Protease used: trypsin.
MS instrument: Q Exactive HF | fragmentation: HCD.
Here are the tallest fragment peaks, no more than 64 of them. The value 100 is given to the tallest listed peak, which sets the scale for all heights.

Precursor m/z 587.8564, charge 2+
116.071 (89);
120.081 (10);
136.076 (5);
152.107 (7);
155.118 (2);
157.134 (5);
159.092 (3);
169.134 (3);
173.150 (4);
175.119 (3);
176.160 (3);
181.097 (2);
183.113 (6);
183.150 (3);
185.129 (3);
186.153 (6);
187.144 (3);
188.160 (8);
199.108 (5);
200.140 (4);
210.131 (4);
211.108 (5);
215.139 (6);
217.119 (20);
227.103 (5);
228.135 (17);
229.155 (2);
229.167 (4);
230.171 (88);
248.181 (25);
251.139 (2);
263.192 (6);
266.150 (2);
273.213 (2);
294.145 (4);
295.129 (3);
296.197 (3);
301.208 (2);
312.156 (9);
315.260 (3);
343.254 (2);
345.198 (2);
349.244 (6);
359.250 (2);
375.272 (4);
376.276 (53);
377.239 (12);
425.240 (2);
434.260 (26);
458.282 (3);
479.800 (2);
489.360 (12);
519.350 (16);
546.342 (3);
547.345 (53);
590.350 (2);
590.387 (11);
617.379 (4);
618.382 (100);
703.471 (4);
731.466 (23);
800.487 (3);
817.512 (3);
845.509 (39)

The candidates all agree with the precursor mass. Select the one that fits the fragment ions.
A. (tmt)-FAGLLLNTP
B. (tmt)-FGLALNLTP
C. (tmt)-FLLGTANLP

(tmt)-FGLALNLTP, listed as B.

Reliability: 99%
Fragment annotation: y1 (116.071), immonium F (120.081), internal-LA-CO (157.134), internal-LA (185.129), internal-LT-CO (187.144), y2-H2O (199.108), internal-LN-CO (200.140), internal-LT (215.139), y2 (217.119), internal-LN (228.135), tag ion (230.171), a1 (349.244), b1 (377.239), b2 (434.260), a3 (519.350), b3 (547.345), a4 (590.387), b4 (618.382), a5 (703.471), b5 (731.466), a6 (817.512), b6 (845.509)